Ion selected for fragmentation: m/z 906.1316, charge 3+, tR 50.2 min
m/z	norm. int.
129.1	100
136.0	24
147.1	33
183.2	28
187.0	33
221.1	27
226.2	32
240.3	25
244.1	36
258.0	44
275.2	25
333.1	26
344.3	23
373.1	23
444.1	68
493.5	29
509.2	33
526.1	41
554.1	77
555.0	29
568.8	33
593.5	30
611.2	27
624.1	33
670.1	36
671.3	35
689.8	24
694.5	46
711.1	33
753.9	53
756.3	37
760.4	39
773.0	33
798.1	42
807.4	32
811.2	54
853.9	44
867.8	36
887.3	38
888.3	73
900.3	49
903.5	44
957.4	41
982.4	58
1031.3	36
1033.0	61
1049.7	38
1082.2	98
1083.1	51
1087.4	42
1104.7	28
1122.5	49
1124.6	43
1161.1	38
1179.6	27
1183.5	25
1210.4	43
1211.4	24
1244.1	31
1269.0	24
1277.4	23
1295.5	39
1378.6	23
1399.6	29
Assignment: TEEGHPFKPLLEKDIALSSDSFQK
P(correct): 99%
Monoisotopic mass: 2715.3756 Da | Precursor error: -1.0 ppm | Matched intensity: 39% | Bond coverage: 14 of 23 | Organism: Xenopus laevis | Residues the ladder does not order: T1-E2, G4-H5, P6-L10, L11-E12, L17-S18, S21-F22
Fragment ions: y(1) at 147.1 | y(2) at 275.2 | y(4) at 509.2 | b(5) at 554.1 | b(5) isotope at 555.0 | b(10)++ at 568.8 | y(5) at 624.1 | y(12)++ at 670.1 | b(12)++ at 689.8 | y(6) at 711.1 | b(13)++ at 753.9 | y(7) or b(7) at 798.1 | b(14)++ at 811.2 | b(15)++ at 867.8 | p-H2O+++ at 900.3 | b(16)++ at 903.5 | y(9) at 982.4 | y(19)++ at 1082.2 | b(20)++ at 1104.7 | y(21)++ at 1179.6 | y(11) at 1210.4 | y(11) isotope at 1211.4 | y(22)++ at 1244.1 | b(12) at 1378.6

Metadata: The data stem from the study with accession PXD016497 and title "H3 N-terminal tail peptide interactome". The sample is from Xenopus laevis. Conditions of this sample: material: egg extract; extract: biotinylated H3.3 N-terminal tail peptide pull-down, streptavidin beads. enzyme=trypsin. Precursors were fragmented using HCD; instrument: Orbitrap Fusion. Low-resolution MS/MS; allow 0.5 m/z on fragment masses.